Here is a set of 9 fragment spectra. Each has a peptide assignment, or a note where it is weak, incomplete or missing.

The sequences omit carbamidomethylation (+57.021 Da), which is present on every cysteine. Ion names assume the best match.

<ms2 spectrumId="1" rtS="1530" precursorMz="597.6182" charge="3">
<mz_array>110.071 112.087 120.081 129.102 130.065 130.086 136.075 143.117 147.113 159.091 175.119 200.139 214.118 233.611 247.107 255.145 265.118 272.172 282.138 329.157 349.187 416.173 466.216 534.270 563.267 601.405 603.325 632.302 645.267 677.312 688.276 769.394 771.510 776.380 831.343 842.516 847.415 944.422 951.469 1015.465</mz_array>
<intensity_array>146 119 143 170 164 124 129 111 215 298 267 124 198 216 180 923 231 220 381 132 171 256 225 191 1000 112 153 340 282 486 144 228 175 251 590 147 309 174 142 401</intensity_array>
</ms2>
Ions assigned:
ion	m/z
y1+ +R	175.119
y3+ +D[Dehydrated]G	329.157
y4+ +H	466.216
y4++	233.611
y5+ +P	563.267
y5++	282.138
y6+ +N	677.312
y7+ +V	776.380
y8+ +A	847.415
b5+	645.267
b6+ +W	831.343
b6++	416.173
b7+ +I	944.422
b8+ +A	1015.465
b8-CH4SO+	951.469
int(VN)	214.118
imm(H)	110.071
imm(R-NH3)	112.087
imm(W)	159.091
Peptide candidates:
1. M[Oxidation]DRPEWIAVNPHD[Dehydrated]GR [0.80]
2. MDRP[Oxidation]EWIAVNPHD[Dehydrated]GR [0.05]
These differ only in where the modification sits.

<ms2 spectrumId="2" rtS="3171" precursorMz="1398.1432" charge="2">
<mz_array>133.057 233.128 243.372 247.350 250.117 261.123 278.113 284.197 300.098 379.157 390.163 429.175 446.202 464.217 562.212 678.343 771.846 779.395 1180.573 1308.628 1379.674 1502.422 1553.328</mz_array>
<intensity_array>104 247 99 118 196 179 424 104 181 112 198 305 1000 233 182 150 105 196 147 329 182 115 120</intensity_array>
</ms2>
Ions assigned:
ion	m/z
y3+ +W[Oxidation]DK	464.217
y5+ +TL	678.343
y6+ +T	779.395
y10+	1180.573
y12+ +GA	1308.628
y13+ +A	1379.674
b2+ +NY	278.113
b3+ +T	379.157
y3-H2O+	446.202
a2+	250.117
int(PY-CO)	233.128
int(PY)	261.123
int(PYE)	390.163
int(PYEGD)	562.212
Peptide candidates:
1. NYTPYEGDESFLAGATQATTTLW[Oxidation]DK [0.40]

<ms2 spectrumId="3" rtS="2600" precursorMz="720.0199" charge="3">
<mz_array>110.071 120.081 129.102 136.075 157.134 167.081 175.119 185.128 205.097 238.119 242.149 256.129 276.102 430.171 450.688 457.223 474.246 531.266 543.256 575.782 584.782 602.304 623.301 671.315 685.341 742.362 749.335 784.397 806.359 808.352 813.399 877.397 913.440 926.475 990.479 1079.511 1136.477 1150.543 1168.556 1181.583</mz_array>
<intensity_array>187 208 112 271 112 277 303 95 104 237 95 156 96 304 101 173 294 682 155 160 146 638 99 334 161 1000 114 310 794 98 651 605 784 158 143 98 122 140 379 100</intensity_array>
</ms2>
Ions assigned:
ion	m/z
y1+ +R	175.119
y3+ +PW[Oxidation]	474.246
y4+ +G	531.266
y5+ +A	602.304
y6+ +M[Oxidation]	749.335
y7+ +G	806.359
y8+ +A	877.397
y9+ +L	990.479
y12++ +PSA	623.301
b3+ +YEH	430.171
b4+ +I	543.256
b5+ +Q	671.315
b6+ +L	784.397
b7+ +E	913.440
b7++	457.223
b10+ +PSA	1168.556
b10++	584.782
y6-CH4SO+	685.341
y7-CH4SO+	742.362
y8-CH4SO+	813.399
b9-H2O+	1079.511
b10-H2O+	1150.543
b10-H2O++	575.782
int(AL-CO)	157.134
int(AL)	185.128
int(PSA-H2O)	238.119
int(IQ)	242.149
int(PSA)	256.129
int(AGM[Oxidation])	276.102
imm(H)	110.071
imm(Y)	136.075
Peptide candidates:
1. YEHIQLEPSALAGM[Oxidation]AGPW[Oxidation]R [0.70]
2. YEHIQLEPSALAGM[Oxidation]AGP[Oxidation]WR [0.05]
These differ only in where the modification sits.

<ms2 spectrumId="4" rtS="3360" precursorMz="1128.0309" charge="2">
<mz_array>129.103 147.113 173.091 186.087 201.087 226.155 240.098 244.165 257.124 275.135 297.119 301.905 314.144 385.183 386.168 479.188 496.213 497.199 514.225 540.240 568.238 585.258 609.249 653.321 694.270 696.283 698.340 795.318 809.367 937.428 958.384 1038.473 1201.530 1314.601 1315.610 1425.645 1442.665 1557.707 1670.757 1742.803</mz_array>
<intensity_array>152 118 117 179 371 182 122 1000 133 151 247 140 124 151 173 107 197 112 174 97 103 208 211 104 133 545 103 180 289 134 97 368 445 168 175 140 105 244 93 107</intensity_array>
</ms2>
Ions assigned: none made
Peptide candidates: no peptide assigned

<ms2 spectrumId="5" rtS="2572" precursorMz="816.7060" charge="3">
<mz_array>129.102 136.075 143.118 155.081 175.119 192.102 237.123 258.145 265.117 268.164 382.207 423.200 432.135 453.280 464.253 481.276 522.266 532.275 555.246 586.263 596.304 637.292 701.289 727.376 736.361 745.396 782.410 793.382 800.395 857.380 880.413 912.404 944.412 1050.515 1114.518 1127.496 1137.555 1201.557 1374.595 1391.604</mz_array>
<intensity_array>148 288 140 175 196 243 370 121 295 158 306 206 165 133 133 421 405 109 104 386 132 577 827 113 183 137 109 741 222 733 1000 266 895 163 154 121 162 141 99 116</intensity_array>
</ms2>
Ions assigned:
ion	m/z
y1+ +R	175.119
y3+ +TM[Oxidation]	423.200
y4+ +Y	586.263
y5+ +D	701.289
y7+ +GV	857.380
y8+ +S	944.412
y10+ +GL	1114.518
y11+ +S	1201.557
b2+ +YT	265.117
b5+ +PGL	532.275
b14+	1391.604
y4-CH4SO+	522.266
y5-CH4SO+	637.292
y6-CH4SO+	736.361
y7-CH4SO+	793.382
y8-CH4SO+	880.413
y10-CH4SO+	1050.515
y11-CH4SO+	1137.555
b7-H2O+	727.376
a2+	237.123
int(PG)	155.081
int(SGL)	258.145
int(PGL)	268.164
int(PGLN)	382.207
int(NSN[Deamidated]D)	432.135
int(PGLNV)	481.276
imm(Y)	136.075
Peptide candidates:
1. YTPGLNVNSN[Deamidated]DASGLSGVDYTM[Oxidation]R [0.60]
2. YTPGLNVN[Deamidated]SNDASGLSGVDYTM[Oxidation]R [0.35]
These differ only in where the modification sits.

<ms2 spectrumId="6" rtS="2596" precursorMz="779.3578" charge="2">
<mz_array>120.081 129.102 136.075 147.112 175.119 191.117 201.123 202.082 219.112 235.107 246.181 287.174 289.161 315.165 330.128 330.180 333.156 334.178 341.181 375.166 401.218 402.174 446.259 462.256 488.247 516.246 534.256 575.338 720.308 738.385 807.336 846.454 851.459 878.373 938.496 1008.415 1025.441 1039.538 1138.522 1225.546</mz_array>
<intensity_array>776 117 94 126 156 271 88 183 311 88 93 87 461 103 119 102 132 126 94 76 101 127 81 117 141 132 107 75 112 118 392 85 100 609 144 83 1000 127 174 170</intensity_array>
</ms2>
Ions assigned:
ion	m/z
y1+ +R	175.119
y2+ +N	289.161
y5+ +NW[Oxidation]D	720.308
y6+ +S	807.336
y7+ +A	878.373
y8+ +F	1025.441
y9+ +L	1138.522
y10+ +S	1225.546
b2+ +FA	219.112
b3+ +N	333.156
y8-NH3+	1008.415
b4-H2O+	402.174
b5-NH3+	516.246
a2+	191.117
int(SL)	201.123
int(NS)	202.082
int(NSL)	315.165
imm(F)	120.081
Peptide candidates:
1. FANSLFASNW[Oxidation]DNR [0.75]

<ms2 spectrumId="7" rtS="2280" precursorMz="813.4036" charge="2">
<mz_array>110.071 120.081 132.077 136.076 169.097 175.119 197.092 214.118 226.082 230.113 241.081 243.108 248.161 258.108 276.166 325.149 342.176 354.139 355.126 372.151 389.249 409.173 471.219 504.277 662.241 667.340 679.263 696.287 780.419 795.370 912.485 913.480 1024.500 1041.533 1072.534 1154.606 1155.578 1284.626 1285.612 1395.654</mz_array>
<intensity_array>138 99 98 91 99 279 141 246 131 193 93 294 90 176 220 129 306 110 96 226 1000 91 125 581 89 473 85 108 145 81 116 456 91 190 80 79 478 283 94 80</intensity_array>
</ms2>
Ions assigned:
ion	m/z
y1+ +R	175.119
y2+ +T	276.166
y3+ +L	389.249
y4+ +N[Deamidated]	504.277
y5+ +Y	667.340
y7+ +VF	913.480
y8+ +Q	1041.533
y9+ +N	1155.578
y10+ +E	1284.626
b2+ +VN	214.118
b3+ +Q	342.176
b4+ +E	471.219
y8-NH3+	1024.500
y11-NH3+	1395.654
b2-NH3+	197.092
b3-NH3+	325.149
b6-NH3+	696.287
b7-NH3+	795.370
int(QE-CO)	230.113
int(NQ)	243.108
int(QE)	258.108
int(NQE-H2O)	354.139
int(NQE)	372.151
imm(F)	120.081
imm(Y)	136.076
Peptide candidates:
1. VNQENQVFYN[Deamidated]LTR [0.99]
Theoretical neutral mass: 1624.7845 Da
Precursor mass error: +5.0 ppm
Matched intensity: 81%
Bond coverage: 10 of 12
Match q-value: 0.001

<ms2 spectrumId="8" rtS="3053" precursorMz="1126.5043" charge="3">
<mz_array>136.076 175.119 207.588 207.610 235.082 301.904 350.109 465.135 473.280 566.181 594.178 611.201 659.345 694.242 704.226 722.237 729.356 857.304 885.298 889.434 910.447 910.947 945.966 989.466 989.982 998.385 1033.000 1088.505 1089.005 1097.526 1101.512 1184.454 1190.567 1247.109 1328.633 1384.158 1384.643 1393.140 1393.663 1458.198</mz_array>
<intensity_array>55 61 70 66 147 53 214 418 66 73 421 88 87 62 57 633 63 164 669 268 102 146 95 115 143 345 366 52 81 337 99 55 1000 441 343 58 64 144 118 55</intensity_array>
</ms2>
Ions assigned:
ion	m/z
y1+ +R	175.119
y4+ +QLG	473.280
y6+ +GE	659.345
y8+ +TE	889.434
y10+ +PD	1101.512
y17++	910.447
y18++ +A	945.966
y20++ +SS	1033.000
y21++ +E	1097.526
y22++ +W	1190.567
y23++ +I	1247.109
y24++ +Y	1328.633
b2+ +HN[Ammonia-loss]	235.082
b3+ +D	350.109
b4+ +D	465.135
b5+ +E	594.178
b6+ +Q	722.237
b7+ +Y	885.298
b8+ +I	998.385
b9+ +W	1184.454
y21-H2O++	1088.505
y21-NH3++	1089.005
y25-NH3++	1384.158
b6-H2O+	704.226
a5+	566.181
a6+	694.242
a7+	857.304
imm(Y)	136.076
y17++ isotope	910.947
Peptide candidates:
1. HN[Ammonia-loss]DDEQYIWESSAGGTFSIRPDTEGEQLGR [0.75]

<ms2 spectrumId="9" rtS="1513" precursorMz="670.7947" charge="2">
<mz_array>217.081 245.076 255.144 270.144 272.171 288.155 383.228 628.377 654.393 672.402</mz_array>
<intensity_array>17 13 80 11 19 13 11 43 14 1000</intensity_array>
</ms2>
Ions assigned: none made
Peptide candidates: unassigned

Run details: Digestion was done with trypsin. Fragmentation: HCD; instrument: Q Exactive.